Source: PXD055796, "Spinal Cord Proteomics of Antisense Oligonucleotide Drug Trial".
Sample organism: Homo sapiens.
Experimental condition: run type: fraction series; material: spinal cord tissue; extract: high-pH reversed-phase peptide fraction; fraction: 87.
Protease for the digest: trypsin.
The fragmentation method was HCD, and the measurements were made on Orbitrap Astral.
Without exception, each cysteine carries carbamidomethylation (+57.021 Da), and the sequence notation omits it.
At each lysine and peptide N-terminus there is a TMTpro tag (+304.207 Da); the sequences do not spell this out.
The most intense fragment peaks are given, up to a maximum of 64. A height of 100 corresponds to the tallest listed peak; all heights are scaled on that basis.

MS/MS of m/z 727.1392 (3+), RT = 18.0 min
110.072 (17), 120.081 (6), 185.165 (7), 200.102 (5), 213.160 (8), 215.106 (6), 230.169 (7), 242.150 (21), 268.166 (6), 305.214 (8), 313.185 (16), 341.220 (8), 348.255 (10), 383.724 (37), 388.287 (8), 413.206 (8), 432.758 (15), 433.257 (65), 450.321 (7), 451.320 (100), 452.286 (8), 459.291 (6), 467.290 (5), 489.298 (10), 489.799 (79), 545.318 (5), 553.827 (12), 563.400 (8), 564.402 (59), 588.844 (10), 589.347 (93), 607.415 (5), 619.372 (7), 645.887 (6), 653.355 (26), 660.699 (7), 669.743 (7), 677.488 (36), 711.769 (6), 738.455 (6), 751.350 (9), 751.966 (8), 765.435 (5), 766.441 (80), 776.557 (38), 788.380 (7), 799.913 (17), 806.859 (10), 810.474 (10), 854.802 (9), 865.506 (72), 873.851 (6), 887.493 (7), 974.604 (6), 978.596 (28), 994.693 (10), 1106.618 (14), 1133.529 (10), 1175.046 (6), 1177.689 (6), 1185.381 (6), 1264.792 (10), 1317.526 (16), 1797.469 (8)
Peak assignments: {"immonium F": 120.08, "tag ion": 305.21, "int LQA": 313.19, "int VLQ": 341.22, "y1": 451.32, "b1": 452.29, "y2": 564.40, "b3": 653.36, "y3": 677.49, "b4": 766.44, "y4": 776.56, "b5": 865.51, "b6": 978.60, "b8": 1177.69}
Peptide candidates: {"FSNLVLQALLVLLK": "near certain"}
Elemental formula: C92[13C]14H181N19[15N]4O24 | Calculated mass: 2178.4001 Da | Mass error: -2.0 ppm | Intensity explained: 42% | Backbone bonds with an ion: 10 of 13 | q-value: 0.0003 | Neutral mass: 2178.396 Da | Order taken from the database: S2-N3, Q7-A8